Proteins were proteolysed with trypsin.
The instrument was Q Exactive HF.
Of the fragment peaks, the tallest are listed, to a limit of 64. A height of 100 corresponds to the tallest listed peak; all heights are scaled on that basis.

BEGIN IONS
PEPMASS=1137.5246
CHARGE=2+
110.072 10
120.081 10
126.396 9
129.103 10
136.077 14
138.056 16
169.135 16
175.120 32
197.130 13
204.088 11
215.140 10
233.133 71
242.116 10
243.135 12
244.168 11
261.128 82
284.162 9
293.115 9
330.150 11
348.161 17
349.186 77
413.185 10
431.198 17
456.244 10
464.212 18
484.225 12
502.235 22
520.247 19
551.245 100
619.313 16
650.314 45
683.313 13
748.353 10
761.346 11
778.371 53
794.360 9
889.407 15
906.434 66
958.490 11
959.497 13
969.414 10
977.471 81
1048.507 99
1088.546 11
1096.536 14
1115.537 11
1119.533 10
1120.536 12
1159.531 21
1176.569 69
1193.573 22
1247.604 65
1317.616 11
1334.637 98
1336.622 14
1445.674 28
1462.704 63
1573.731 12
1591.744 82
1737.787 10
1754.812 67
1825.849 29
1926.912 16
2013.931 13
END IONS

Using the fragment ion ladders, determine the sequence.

The precursor's neutral mass is 2273.035 Da, given m/z 1137.5246 and charge 2+.

y ladder from the C-terminus, baseline water + proton = 19.018:
y1 175.120: +156.102 = R
y3 349.186: +174.066 = a gap consistent with S + S
y4 464.212: +115.026 = D
y5 551.245: +87.033 = S
y6 650.314: +99.069 = V
y7 778.371: +128.057 = Q
y8 906.434: +128.063 = Q
y9 977.471: +71.037 = A
y10 1048.507: +71.036 = A
y11 1176.569: +128.062 = Q
y12 1247.604: +71.035 = A
y13 1334.637: +87.033 = S
y14 1462.704: +128.067 = Q
y15 1591.744: +129.040 = E
y16 1754.812: +163.068 = Y
y17 1825.849: +71.037 = A
y19 2013.931: +188.082 = a gap (could be S + T, in either order)
Spacing between the final y ion and MH+: 260.11 = a gap (could be L/I + M(+15.99), or P + Y, in either order)

The b ions, taken from the N-terminus, build up from a proton (1.007):
b2 261.128: +260.121 = a gap (could be L/I + M(+15.99), or P + Y, in either order)
b3 348.161: +87.033 = S
b5 520.247: +172.086 = a gap (could be A + T, in either order)
b6 683.313: +163.066 = Y

The complement of y 1825.849 lies 101.04 from b 348.161: T

That gives (260.121 Da)STAYEQSAQAAQQVSD(174.066 Da)R; these steps do not settle the rest.

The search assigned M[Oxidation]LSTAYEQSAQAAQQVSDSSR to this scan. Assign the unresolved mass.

Gap 260.121 -> M[Oxidation]L (260.119)
Gap 174.066 -> SS (174.064)
Whole peptide: calculated 2273.023 Da, measured 2273.035.

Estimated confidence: 99%
Matched peaks: 175.120 is y1, 349.186 is y3, 464.212 is y4, 551.245 is y5, 650.314 is y6, 778.371 is y7, 906.434 is y8, 977.471 is y9, 1048.507 is y10, 1176.569 is y11, 1247.604 is y12, 1334.637 is y13, 1462.704 is y14, 1591.744 is y15, 1754.812 is y16, 1825.849 is y17, 2013.931 is y19, 261.128 is b2, 348.161 is b3, 520.247 is b5, 683.313 is b6, 761.346 is y7-NH3, 889.407 is y8-NH3, 1159.531 is y11-NH3, 1317.616 is y13-NH3, 1445.674 is y14-NH3, 1573.731 is y15-H2O, 1737.787 is y16-NH3, 197.130 is b2-CH4SO, 284.162 is b3-CH4SO, 330.150 is b3-H2O, 431.198 is b4-H2O, 502.235 is b5-H2O, 619.313 is b6-CH4SO, 748.353 is b7-CH4SO, 233.133 is a2, 293.115 is int(YE), 136.077 is Imm-Y